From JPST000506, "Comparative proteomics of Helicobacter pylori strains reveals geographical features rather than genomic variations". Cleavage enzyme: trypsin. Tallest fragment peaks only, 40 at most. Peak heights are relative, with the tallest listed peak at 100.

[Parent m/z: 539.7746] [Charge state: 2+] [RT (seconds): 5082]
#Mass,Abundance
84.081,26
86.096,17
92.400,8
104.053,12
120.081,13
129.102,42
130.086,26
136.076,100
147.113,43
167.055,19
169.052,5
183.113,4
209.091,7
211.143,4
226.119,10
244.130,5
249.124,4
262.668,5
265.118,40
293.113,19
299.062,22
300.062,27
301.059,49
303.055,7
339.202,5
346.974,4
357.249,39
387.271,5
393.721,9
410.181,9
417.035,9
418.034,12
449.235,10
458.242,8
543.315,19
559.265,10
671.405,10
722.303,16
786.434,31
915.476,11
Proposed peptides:
* YEDKGEPLK - 99%
Modified residues: none; Calculated mass: 1077.5342 Da; Precursor error: +0.4 ppm; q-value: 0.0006; Neutral mass: 1077.535 Da; Order taken from the database: G5-E6
Peak identities:
147.11  y1 +K
357.25  y3 +PL
543.32  y5 +GE
671.41  y6 +K
786.43  y7 +D
393.72  y7^2
915.48  y8 +E
458.24  y8^2
293.11  b2 +YE
722.30  b6
410.18  b7^2 +P
129.10  y1-H2O
130.09  y1-NH3
449.24  y8-H2O^2
265.12  a2
211.14  int PL
244.13  int DK
84.08  imm(K-NH3)
86.10  imm(L/I)
136.08  imm(Y)